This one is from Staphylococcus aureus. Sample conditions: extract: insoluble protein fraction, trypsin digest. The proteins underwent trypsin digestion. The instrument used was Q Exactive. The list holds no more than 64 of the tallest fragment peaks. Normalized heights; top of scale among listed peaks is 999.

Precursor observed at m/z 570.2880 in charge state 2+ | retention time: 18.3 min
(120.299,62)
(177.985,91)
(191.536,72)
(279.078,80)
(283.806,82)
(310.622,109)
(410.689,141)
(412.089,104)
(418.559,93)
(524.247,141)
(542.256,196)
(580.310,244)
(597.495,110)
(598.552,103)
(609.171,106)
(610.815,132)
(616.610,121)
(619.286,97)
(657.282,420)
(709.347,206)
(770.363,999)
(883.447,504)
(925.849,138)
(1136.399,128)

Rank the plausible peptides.
QQILDEHEK 99%

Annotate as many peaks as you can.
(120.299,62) [unknown]
(177.985,91) [unknown]
(191.536,72) [unknown]
(279.078,80) [unknown]
(283.806,82) [unknown]
(310.622,109) [unknown]
(410.689,141) [unknown]
(412.089,104) [unknown]
(418.559,93) [unknown]
(524.247,141) [y4-H2O]
(542.256,196) [y4]
(580.310,244) [b5-H2O]
(597.495,110) [unknown]
(598.552,103) [unknown]
(609.171,106) [unknown]
(610.815,132) [unknown]
(616.610,121) [unknown]
(619.286,97) [unknown]
(657.282,420) [y5]
(709.347,206) [b6-H2O]
(770.363,999) [y6]
(883.447,504) [y7]
(925.849,138) [unknown]
(1136.399,128) [unknown]

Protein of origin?
DNA-directed RNA polymerase subunit beta' (rpoC, P0C1T4), residues 674 to 682 (shared; other genes: 1).

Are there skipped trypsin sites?
Zero.